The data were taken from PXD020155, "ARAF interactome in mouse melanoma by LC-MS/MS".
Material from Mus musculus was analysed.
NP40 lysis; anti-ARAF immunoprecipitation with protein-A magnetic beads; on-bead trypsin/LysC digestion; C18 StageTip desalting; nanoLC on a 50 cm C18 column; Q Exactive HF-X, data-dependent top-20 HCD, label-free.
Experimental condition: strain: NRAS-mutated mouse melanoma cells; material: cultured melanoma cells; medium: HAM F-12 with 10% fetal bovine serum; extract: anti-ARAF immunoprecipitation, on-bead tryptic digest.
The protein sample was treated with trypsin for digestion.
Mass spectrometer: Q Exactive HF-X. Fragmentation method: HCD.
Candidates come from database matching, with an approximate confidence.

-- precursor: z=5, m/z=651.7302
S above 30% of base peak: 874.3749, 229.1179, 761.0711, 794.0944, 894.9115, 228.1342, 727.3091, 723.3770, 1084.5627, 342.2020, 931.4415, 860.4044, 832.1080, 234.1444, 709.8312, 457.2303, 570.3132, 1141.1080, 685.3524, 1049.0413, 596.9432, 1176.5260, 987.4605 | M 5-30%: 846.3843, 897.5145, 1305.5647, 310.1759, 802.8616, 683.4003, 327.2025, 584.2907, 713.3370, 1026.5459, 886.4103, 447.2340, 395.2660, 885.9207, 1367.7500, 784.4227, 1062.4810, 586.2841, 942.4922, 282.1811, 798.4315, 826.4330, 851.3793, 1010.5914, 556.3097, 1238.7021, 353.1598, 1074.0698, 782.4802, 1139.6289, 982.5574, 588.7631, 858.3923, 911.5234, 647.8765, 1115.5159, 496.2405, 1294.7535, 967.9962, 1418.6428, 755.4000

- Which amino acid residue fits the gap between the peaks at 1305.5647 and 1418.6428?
  A difference of 113.0781 is observed; it matches leucine or isoleucine (L/I), residue mass 113.0841.

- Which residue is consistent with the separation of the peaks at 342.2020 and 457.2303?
  Gap: 115.0283 | Match: aspartate (D) | Residue mass: 115.0269

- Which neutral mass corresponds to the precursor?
  3253.615 Da [(m/z − 1.00728) × 5].

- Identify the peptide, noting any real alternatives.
  DLLDLLVEAKQEVPSWLENMAFEHHYK [99%]

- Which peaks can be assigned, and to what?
  y2 = 310.1759, y3 = 447.2340, y4 = 584.2907, y5 = 713.3370, y6 = 860.4044, y7 = 931.4415, y8 = 1062.4810, y9 = 1176.5260, y9^2 = 588.7631, y10 = 1305.5647, y11 = 1418.6428, y11^2 = 709.8312, y12^2 = 802.8616, y13^2 = 846.3843, y14^2 = 894.9115, y14^3 = 596.9432, b2 = 229.1179, b3 = 342.2020, b4 = 457.2303, b5 = 570.3132, b6 = 683.4003, b11 = 1238.7021, b12 = 1367.7500